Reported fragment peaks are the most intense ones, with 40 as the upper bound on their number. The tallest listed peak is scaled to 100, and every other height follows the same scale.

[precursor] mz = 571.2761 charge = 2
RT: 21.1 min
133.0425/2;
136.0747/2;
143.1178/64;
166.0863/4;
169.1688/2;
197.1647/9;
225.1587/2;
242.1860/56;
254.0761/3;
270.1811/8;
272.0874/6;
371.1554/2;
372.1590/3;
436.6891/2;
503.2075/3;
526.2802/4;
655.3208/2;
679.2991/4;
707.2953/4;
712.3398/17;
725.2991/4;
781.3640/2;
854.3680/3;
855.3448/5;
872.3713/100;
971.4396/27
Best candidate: [+57.0215]-LVC[+57.0215]GERGFF (prob. 85%) or anything else (prob. 15%)
Explained intensity: 87%
Order not fixed by the main ion series: R6-F8
Labelled peaks:
872.3713,y7
143.1178,a1
242.1860,a2
971.4396,y8
712.3398,y6
270.1811,b2
855.3448,y7-NH3
526.2802,y4
166.0863,y1
854.3680,y7-H2O
133.0425,C(cam) immonium
436.6891,y7(2+)
655.3208,y5

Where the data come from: Sampled organism(s): Mus musculus. Sample conditions: strain: HEK293T (expression host); material: purified recombinant ADAMTSL2-Myc-6xHis protein. The digest was prepared with chymotrypsin. Fragmentation: HCD; instrument: Q Exactive.